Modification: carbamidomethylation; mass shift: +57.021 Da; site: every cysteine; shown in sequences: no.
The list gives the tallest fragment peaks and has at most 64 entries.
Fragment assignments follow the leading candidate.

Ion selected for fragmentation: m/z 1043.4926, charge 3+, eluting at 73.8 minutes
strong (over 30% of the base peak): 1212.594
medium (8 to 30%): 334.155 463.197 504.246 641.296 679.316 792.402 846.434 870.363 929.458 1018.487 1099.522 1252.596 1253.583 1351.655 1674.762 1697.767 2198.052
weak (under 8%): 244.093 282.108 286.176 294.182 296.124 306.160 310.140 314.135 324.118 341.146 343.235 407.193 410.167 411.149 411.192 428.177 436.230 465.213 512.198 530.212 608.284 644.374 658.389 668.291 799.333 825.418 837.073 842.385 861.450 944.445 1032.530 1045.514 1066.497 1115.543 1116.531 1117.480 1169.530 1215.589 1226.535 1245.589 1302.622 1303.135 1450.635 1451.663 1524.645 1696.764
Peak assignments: 436.230 [y(3) +NFR], 608.284 [y(5) +GD], 679.316 [y(6) +A], 792.402 [y(7) +L], 929.458 [y(8) +H], 2198.052 [y(19)], 1302.622 [y(23)^2], 341.146 [b(3) +NPE], 428.177 [b(4) +S], 1099.522 [b(11)], 296.124 [y(5)-NH3^2], 1245.589 [y(22)-NH3^2], 324.118 [b(3)-NH3], 410.167 [b(4)-H2O], 411.149 [b(4)-NH3], 1252.596 [b(23)-NH3^2], 244.093 [int AGD], 310.140 [int PPD], 314.135 [int PES], 407.193 [int PPPD], 504.246 [int PPPPD], 1303.135 [y(23)^2 isotope]
Interpretation: NPESPPPPDPAWEEQQTSVLHLAGDNFR
Est. probability: 90%
Other contenders: nothing close
Modifications: none
Elemental formula: C138H202N38O46
Theoretical neutral mass: 3127.4635 Da
Backbone bonds with an ion: 10 of 27
Residues the ladder does not order: N1-E3, P6-D9, P10-A11, W12-L20, G24-D25, N26-R28

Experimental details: Sampled organism(s): Ovis aries. Recorded for this sample: material: primary lymphatic muscle cells (cultured); medium: DMEM high glucose with 10% fetal bovine serum; pooling: cells pooled from three sheep by leg of origin. The digestion used trypsin. The spectra were recorded on Q Exactive.